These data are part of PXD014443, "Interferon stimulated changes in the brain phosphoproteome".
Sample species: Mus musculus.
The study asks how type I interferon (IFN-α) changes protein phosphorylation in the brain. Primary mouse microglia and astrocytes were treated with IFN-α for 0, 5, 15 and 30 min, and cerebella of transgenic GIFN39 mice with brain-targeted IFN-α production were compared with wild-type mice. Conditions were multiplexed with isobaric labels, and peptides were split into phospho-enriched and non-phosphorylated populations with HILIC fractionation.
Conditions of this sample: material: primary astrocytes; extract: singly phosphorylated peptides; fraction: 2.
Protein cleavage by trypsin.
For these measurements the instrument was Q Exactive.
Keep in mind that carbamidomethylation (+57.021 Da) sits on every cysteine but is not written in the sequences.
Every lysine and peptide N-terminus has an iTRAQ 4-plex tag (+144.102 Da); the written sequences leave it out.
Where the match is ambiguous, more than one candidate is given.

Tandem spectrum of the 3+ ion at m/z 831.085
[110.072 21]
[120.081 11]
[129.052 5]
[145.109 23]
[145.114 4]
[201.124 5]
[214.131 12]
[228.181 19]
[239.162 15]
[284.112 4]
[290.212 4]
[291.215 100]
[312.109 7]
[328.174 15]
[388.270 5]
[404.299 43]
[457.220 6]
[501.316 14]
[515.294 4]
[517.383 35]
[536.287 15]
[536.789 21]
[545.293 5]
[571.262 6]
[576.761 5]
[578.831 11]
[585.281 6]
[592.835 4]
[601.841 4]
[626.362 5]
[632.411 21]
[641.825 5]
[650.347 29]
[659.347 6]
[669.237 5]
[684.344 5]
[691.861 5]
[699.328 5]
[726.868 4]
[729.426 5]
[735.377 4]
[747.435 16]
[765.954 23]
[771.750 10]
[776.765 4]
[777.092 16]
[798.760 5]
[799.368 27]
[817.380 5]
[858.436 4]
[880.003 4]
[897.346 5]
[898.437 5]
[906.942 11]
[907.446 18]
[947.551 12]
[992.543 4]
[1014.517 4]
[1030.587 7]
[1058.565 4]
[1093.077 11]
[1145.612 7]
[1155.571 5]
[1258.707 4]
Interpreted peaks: 291.215 is y1 +K | 404.299 is y2 +I | 517.383 is y3 +I | 632.411 is y4 +D | 747.435 is y5 +D | 947.551 is y7 +SL | 312.109 is b1 +S[+79.9663] | 669.237 is b4 +NEN | 897.346 is b6 +LD | 585.281 is b7²⁺ +K | 641.825 is b8²⁺ +I | 699.328 is b9²⁺ +D | 729.426 is y5-H2O | 1030.587 is y8-CH4SO | 1145.612 is y9-CH4SO | 1258.707 is y10-CH4SO | 328.174 is b2-H3PO4 | 457.220 is b3-H3PO4 | 571.262 is b4-H3PO4 | 684.344 is b5-H3PO4 | 799.368 is b6-H3PO4 | 536.287 is b7-H3PO4²⁺ | 576.761 is b7-NH3²⁺ | 592.835 is b8-H3PO4²⁺ | 650.347 is b9-H3PO4²⁺ | 284.112 is a1 | 201.124 is internal-SL | 501.316 is internal-LDK | 145.109 is tag ion
Ranking: {"S[+79.9663]NENLDKIDM[+15.9949]SLDDIIK": "99%"}
Mods: phosphorylation on S1 and oxidation on M10
Calculated monoisotopic mass: 2490.2290 Da
Backbone bonds with an ion: 12 of 16
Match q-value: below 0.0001
Protein: UAP56-interacting factor (Fyttd1, Q91Z49)
Residues: 23-39
Order not fixed by the main ion series: N2-N4, L5-D6, S11-L12